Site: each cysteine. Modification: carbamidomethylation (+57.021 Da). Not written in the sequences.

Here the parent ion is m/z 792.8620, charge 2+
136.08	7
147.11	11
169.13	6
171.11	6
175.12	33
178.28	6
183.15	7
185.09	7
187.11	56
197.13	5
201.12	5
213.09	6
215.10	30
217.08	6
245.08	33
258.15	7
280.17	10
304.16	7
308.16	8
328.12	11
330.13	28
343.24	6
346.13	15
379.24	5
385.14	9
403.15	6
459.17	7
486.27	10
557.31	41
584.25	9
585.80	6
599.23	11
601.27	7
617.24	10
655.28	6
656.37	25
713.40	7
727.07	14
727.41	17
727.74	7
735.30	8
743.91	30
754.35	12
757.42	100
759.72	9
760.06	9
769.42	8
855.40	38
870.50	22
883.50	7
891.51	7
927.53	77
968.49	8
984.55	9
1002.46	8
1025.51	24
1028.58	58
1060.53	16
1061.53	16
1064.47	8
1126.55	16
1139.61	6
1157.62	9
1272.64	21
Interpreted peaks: y1 +R (175.12); y2 +E (304.16); y4 +S(+79.97)L (584.25); y5 +A (655.28); y6 +V (754.35); y7 +T (855.40); y8 +I (968.49); y9 +G (1025.51); y10 +T (1126.55); b2 +DV (215.10); b3 +D (330.13); b4 +E (459.17); b6 +TG (617.24); y4-H3PO4 (486.27); y5-H3PO4 (557.31); y6-H3PO4 (656.37); y7-H3PO4 (757.42); y8-H3PO4 (870.50); y9-H3PO4 (927.53); y10-H3PO4 (1028.58); y11-H3PO4 (1157.62); y12-H3PO4 (1272.64); b6-H2O (599.23); a2 (187.11); internal-GI (171.11); internal-TV (201.12); internal-DE-CO (217.08); internal-DE (245.08); internal-DET-H2O (328.12); internal-DET (346.13); internal-DETG (403.15)
First choice: DVDETGITVAS(+79.97)LER, high
Elemental formula: C62H106N17O29P
Precursor mass error: +0.9 ppm
Measured neutral mass: 1583.709 Da
Order not fixed by the main ion series: D1-V2, S11-L12

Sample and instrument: Organisms in this study: Saccharomyces cerevisiae and Homo sapiens. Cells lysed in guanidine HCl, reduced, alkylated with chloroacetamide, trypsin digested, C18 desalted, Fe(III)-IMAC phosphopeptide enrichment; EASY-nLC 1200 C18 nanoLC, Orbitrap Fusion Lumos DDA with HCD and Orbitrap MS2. Experimental condition: extract: phosphopeptides (Fe(III)-IMAC enrichment). Instrument = Orbitrap Fusion Lumos.